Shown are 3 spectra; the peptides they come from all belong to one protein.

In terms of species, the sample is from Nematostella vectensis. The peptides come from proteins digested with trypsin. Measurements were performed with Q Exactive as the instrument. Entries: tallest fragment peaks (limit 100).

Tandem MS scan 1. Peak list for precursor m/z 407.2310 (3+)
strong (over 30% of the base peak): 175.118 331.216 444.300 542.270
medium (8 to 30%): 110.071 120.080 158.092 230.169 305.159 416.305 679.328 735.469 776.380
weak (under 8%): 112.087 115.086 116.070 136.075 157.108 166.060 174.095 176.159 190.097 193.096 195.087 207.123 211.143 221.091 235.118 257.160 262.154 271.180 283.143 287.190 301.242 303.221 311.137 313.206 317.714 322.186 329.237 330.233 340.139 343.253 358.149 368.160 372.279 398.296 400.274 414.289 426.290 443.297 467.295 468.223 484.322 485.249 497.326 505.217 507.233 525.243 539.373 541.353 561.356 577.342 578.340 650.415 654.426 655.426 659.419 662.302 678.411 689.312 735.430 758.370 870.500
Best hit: [+229.1629]-TLPHGYFR (confident, 99%)
Identified fragments:
y1	175.118
y2	322.186
y3	485.249
y4	542.270
y5	679.328
y6	776.380
b1	331.216
b2	444.300
b3	541.353
b4	678.411
b5	735.430
y1-H2O	157.108
y1-NH3	158.092
y2-NH3	305.159
y3-NH3	468.223
y4-NH3	525.243
y5-NH3	662.302
b2-H2O	426.290
a1	303.221
a2	416.305
a4	650.415
internal-GY-CO	193.096
internal-HG	195.087
internal-PH-CO	207.123
internal-LP	211.143
internal-GY	221.091
internal-PH	235.118
internal-YF-CO	283.143
internal-YF	311.137
internal-HGY	358.149
internal-GYF	368.160
internal-HGYF	505.217
Imm-H	110.071
Imm-R-NH3	112.087
Imm-F	120.080
Imm-Y	136.075
cleaved tag	230.169

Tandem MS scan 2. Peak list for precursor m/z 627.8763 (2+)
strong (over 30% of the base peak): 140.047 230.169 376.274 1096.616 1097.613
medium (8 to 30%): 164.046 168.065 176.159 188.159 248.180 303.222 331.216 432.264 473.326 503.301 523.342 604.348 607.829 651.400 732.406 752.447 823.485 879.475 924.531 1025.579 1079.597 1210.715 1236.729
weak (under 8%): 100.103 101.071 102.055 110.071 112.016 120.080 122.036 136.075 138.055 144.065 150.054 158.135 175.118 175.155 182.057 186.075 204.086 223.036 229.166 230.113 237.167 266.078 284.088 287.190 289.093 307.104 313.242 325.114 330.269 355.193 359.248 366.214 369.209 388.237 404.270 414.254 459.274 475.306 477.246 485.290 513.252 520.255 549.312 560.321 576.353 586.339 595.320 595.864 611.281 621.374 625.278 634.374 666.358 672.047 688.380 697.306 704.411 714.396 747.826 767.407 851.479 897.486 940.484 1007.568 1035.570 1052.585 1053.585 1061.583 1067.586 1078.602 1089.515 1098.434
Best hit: [+229.1629]-TTATQFK[+229.1629] (confident, 99%)
Identified fragments:
y1	376.274
y2	523.342
y3	651.400
y4	752.447
y5	823.485
y6	924.531
b1	331.216
b2	432.264
b3	503.301
b4	604.348
b5	732.406
b6	879.475
y1-NH3	359.248
y3-NH3	634.374
b2-H2O	414.254
b3-H2O	485.290
b4-H2O	586.339
b5-H2O	714.396
a1	303.222
a2	404.270
a3	475.306
a4	576.353
a5	704.411
a6	851.479
Imm-Q	101.071
Imm-F	120.080
cleaved tag	230.169

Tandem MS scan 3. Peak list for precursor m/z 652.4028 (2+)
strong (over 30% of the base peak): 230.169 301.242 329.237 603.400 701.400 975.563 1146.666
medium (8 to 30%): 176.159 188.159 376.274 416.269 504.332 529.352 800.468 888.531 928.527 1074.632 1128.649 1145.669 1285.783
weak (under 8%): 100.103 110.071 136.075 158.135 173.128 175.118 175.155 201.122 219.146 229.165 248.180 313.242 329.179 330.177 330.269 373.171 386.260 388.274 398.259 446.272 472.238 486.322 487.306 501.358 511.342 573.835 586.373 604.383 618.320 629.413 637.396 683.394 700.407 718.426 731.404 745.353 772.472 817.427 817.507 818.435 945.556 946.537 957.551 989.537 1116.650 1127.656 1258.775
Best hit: [+229.1629]-VSLGDVQK[+229.1629] (confident, 99%)
Identified fragments:
y1	376.274
y2	504.332
y3	603.400
y4	718.426
y6	888.531
y7	975.563
b1	329.237
b2	416.269
b3	529.352
b4	586.373
b5	701.400
b6	800.468
b7	928.527
y2-H2O	486.322
y2-NH3	487.306
y7-H2O	957.551
b2-H2O	398.259
b3-H2O	511.342
b5-H2O	683.394
a1	301.242
a2	388.274
a3	501.358
a6	772.472
internal-SL-CO	173.128
internal-SL	201.122
internal-SLGD	373.171
cleaved tag	230.169

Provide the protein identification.
Uncharacterized protein (NEMVEDRAFT_v1g177548, A7RGF6).

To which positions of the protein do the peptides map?
TLPHGYFR (509-516), TTATQFK (574-580), VSLGDVQK (974-981).

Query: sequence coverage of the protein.
Together they cover 23 out of 1080 residues (2%).